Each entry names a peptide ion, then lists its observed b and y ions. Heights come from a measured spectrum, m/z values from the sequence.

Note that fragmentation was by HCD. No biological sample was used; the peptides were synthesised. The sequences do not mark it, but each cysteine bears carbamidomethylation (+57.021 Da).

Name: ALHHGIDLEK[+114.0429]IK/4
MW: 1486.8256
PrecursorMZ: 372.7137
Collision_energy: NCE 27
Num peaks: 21
147.1128 350 y1+
185.1284 130 b2+
230.1268 30 b4++
258.6375 50 b5++
260.1969 320 y2+
315.1795 110 b6++
322.1874 100 b3+
372.6930 999 b7++
429.2350 250 b8++
435.2421 20 y10+++
459.2463 70 b4+
493.7563 100 b9++
502.3347 320 y3+
516.2678 200 b5+
629.3518 100 b6+
631.3774 140 y4+
744.3787 410 b7+
857.4628 90 b8+
859.4883 30 y6+
972.5724 40 y7+
986.5054 40 b9+

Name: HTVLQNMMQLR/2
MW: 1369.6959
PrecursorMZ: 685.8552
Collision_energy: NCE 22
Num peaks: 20
175.1190 110 y1+
239.1139 999 b2+
288.2030 70 y2+
338.1823 190 b3+
416.2616 50 y3+
451.2664 210 b4+
517.2677 60 y8++
547.3021 110 y4+
579.3250 160 b5+
617.3257 200 y10++
678.3426 160 y5+
792.3855 260 y6+
824.4083 80 b7+
920.4441 370 y7+
955.4488 50 b8+
1033.5281 529 y8+
1083.5074 60 b9+
1132.5966 879 y9+
1196.5914 80 b10+
1233.6442 420 y10+

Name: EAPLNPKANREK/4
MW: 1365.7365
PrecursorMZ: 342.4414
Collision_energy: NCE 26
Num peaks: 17
147.1128 20 y1+
201.0870 10 b2+
281.4996 40 y7+++
309.1719 60 y5++
319.5139 30 y8+++
357.2086 60 y9+++
373.2194 50 y6++
389.5595 999 y10+++
413.2386 30 y11+++
421.7458 420 y7++
478.7672 280 y8++
535.3093 260 y9++
546.2994 40 y4+
583.8356 20 y10++
617.3365 130 y5+
745.4315 20 y6+
842.4843 40 y7+

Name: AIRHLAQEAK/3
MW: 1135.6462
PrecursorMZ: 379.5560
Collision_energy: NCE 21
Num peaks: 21
147.1128 190 y1+
185.1284 20 b2+
218.1499 529 y2+
239.6479 150 b4++
296.1899 290 b5++
330.1898 100 y6++
331.7085 300 b6++
341.2296 40 b3+
347.1925 30 y3+
395.7378 390 b7++
460.2591 999 b8++
475.2511 250 y4+
476.7698 300 y8++
478.2885 579 b4+
495.7776 250 b9++
533.3118 70 y9++
546.2882 410 y5+
591.3726 90 b5+
659.3723 90 y6+
662.4097 140 b6+
790.4683 30 b7+

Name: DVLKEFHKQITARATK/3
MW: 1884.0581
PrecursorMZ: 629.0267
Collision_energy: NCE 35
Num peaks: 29
147.1128 450 y1+
215.1026 874 b2+
248.1605 75 y2+
319.1976 50 y3+
328.1867 100 b3+
435.2294 50 b7++
444.7667 50 y8++
475.2987 50 y4+
499.2769 350 b8++
508.8142 275 y9++
546.3358 150 y5+
563.3062 175 b9++
577.3436 325 y10++
585.3243 150 b5+
619.8482 125 b10++
647.3835 699 y6+
650.8779 325 y11++
670.3721 250 b11++
715.3992 824 y12++
732.3926 50 b6+
760.4676 799 y7+
779.4467 899 y13++
835.9886 674 y14++
869.4516 175 b7+
888.5261 999 y8+
997.5466 50 b8+
1016.6211 325 y9+
1153.6801 100 y10+
1300.7484 50 y11+

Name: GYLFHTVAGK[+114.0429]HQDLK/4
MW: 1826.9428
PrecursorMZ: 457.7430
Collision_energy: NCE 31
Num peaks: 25
147.1128 360 y1+
221.0921 270 b2+
260.1969 999 y2+
320.6743 50 y5++
334.1761 30 b3+
375.2238 60 y3+
441.7432 40 y6++
449.9091 539 y11+++
470.2540 110 y7++
498.9319 360 y12+++
503.2824 130 y4+
505.7725 270 y8++
536.6266 460 y13+++
555.3067 140 y9++
561.2864 30 b14+++
605.8306 490 y10++
618.3035 210 b5+
640.3413 170 y5+
674.3600 500 y11++
747.8942 90 y12++
882.4792 30 y6+
939.5007 90 y7+
1010.5378 120 y8+
1109.6062 80 y9+
1210.6538 30 y10+